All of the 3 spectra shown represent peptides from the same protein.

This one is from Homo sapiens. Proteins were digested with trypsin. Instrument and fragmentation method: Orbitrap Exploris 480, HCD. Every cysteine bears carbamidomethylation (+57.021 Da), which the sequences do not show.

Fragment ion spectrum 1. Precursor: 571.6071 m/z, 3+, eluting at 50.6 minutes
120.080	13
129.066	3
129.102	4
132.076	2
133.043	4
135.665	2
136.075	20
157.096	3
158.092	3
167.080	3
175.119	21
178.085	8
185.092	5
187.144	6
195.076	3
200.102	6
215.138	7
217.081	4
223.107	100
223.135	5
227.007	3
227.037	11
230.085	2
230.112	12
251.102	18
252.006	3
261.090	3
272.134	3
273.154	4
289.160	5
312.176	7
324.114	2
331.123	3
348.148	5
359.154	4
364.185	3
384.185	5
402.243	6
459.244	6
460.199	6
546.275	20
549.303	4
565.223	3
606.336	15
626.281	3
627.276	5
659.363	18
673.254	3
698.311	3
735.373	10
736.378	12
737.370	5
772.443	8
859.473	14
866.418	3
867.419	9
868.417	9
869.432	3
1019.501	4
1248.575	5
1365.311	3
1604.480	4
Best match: SYITDNCSLLSFHR
How sure: 0.99
Next best: -
Ions assigned: immonium F 120.080 | immonium C(cam) 133.043 | immonium Y 136.075 | y1-NH3 158.092 | y1 175.119 | internal-IT-CO 187.144 | internal-IT 215.138 | internal-TD 217.081 | a2 223.107 | b2 251.102 | y2 312.176 | internal-TDN 331.123 | b3 364.185 | y3 459.244 | y4 546.275 | y5 659.363 | y6 772.443 | y7 859.473 | y8 1019.501 | y10 1248.575
Apparently also in the isolation window: TQETPSAQMEGFLNR (3+), giving b2 230.112 | y2 289.160 | b3 359.154 | y3 402.243 | b4 460.199 | y5 606.336 | y6 735.373 | y7 866.418

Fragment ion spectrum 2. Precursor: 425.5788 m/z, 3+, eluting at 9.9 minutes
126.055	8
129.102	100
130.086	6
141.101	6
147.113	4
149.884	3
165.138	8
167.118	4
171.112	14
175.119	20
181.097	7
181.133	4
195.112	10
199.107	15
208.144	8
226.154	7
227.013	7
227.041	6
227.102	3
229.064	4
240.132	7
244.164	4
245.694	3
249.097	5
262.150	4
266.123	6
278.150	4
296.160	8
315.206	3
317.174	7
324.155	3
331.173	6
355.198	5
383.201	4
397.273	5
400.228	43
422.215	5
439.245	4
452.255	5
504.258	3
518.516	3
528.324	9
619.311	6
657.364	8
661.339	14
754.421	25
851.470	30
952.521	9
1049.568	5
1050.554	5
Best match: KPPTPPEKPQR
How sure: 0.99
Next best: -
Ions assigned: y1 175.119 | b2-H2O 208.144 | b2 226.154 | internal-PPT-H2O 278.150 | internal-PPT 296.160 | internal-PPE 324.155 | internal-PEK 355.198 | y3-NH3 383.201 | y3 400.228 | y4 528.324 | internal-PPTPPE 619.311 | y5 657.364 | y6 754.421 | y7 851.470 | y8 952.521 | y9 1049.568

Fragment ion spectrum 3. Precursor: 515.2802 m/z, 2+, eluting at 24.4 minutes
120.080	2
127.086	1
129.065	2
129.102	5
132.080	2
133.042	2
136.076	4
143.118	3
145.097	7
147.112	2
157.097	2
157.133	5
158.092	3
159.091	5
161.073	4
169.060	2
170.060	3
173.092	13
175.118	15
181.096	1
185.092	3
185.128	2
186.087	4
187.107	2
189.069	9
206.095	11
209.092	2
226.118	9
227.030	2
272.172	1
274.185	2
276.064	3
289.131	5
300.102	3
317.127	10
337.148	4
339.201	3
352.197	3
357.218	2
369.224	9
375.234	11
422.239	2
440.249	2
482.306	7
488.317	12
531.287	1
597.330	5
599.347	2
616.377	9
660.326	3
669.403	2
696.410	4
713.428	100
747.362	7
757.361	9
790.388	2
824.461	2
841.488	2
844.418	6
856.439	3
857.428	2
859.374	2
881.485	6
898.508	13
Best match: MGQPQITVR
How sure: 0.99
Next best: -
Ions assigned: y1-NH3 158.092 | a2 161.073 | y1 175.118 | internal-GQ 186.087 | b2 189.069 | internal-QP 226.118 | y2 274.185 | a3 289.131 | b3-NH3 300.102 | b3 317.127 | internal-PQI 339.201 | y6++ 357.218 | y3 375.234 | internal-PQIT 440.249 | y4 488.317 | y5-NH3 599.347 | y5 616.377 | y6 713.428 | y7-NH3 824.461 | y7 841.488 | y8-NH3 881.485 | y8 898.508
Apparently also in the isolation window: TAVCDIPPR (2+), giving b2 173.092 | y2 272.172 | y3 369.224 | y4 482.306 | y5 597.330 | y6 757.361

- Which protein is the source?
  Unconventional myosin-XVB (MYO15B, Q96JP2).